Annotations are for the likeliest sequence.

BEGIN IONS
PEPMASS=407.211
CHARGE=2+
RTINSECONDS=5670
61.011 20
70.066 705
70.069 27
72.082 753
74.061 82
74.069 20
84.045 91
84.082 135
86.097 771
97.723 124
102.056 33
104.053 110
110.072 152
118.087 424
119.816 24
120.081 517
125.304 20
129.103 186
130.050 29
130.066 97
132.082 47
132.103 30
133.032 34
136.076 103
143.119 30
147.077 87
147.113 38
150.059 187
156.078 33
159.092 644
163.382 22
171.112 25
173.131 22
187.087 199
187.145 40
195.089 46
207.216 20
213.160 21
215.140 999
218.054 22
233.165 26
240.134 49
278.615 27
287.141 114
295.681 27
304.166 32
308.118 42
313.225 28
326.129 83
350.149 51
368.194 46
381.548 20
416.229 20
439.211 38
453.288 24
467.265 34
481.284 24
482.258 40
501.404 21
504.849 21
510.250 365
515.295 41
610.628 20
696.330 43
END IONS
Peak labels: y1 (118.09), y2 (304.17), b2 (195.09), b3 (326.13), b4 (439.21), b5 (510.25), b6 (696.33), b3-H2O (308.12), a5 (482.26), imm. V (72.08), imm. L/I (86.10), imm. M (104.05), imm. H (110.07), imm. W (159.09)
Candidate: HGMLAWV - high, 90%
Chemical formula: C38H56N10O8S
Theoretical neutral mass: 812.4003 Da
Bonds covered: 5 of 6
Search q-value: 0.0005
Source protein: Peptidase S9 prolyl oligopeptidase catalytic domain-containing protein (NEMVEDRAFT_v1g163628, A7RWV1)
Protein positions: 191-197
Protein's organism: Nematostella vectensis
Measured neutral mass: 812.407 Da
Cleavage: one end was not made by the enzyme
Stretches of unproven order: H1-G2

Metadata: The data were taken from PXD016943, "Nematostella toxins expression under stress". The biological material was derived from Nematostella vectensis. The study asks how abiotic stress affects venom (toxin) production in the sea anemone Nematostella vectensis from populations along a latitudinal cline. For proteomics, female polyps from a Massachusetts and a North Carolina population were exposed to a combined stress (heat, salinity, UV) or kept at control conditions, and their proteomes were compared by label-free quantification, with control and stress samples run in pairs and technical triplicates. Recorded for this sample: material: whole polyps (3 females pooled); strain: North Carolina population; treatment: control (20 °C, normal conditions). Cleavage enzyme: trypsin. How were the spectra acquired? On Q Exactive, using HCD.